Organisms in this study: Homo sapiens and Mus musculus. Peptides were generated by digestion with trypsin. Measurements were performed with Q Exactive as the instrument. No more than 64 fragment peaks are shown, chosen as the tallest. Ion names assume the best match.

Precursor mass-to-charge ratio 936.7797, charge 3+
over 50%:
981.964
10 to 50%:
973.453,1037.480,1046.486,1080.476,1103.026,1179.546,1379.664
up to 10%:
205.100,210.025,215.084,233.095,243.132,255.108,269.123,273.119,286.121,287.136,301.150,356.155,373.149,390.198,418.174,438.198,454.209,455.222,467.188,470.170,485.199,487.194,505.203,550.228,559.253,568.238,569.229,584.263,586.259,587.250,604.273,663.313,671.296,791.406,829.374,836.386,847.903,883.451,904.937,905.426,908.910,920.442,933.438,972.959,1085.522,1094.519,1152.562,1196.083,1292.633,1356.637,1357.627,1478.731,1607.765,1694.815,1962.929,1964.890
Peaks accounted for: 205.100: a2, 215.084: b2-H2O, 233.095: b2, 243.132: int. LE, 255.108: int. ANS-H2O, 269.123: int. PGN, 273.119: int. ANS, 286.121: b3-H2O, 287.136: int. TAN, 301.150: int. NSV, 356.155: int. PGNS, 390.198: y3, 418.174: b4, 485.199: int. PGNSE, 487.194: b5-H2O, 505.203: b5, 550.228: y4, 584.263: int. PGNSEV, 586.259: b6-H2O, 587.250: b6-NH3, 604.273: b6, 663.313: y5, 791.406: y6, 829.374: b8-NH3, 847.903: y14^2, 920.442: y7, 933.438: y16^2, 972.959: y17-H2O^2, 973.453: y17-NH3^2, 981.964: y17^2, 1037.480: y18-H2O^2, 1046.486: y18^2, 1080.476: y8, 1094.519: y19-NH3^2, 1103.026: y19^2, 1152.562: y20^2, 1179.546: y9, 1196.083: y21^2, 1292.633: y10, 1379.664: y11, 1478.731: y12, 1607.765: y13, 1694.815: y14, 1962.929: y17
Possible identities:
1. MTANSVLEPGNSEVSLVC(+57.02)EKLC(+57.02)NEK, probability 99%
PTMs: carbamidomethylation on C18 and carbamidomethylation on C22
Calculated mass: 2807.3140 Da
Mass error: +1.2 ppm
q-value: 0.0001
Measured neutral mass: 2807.317 Da
Stretches of unproven order: M1-T2, A3-N4, G10-N11, N23-K25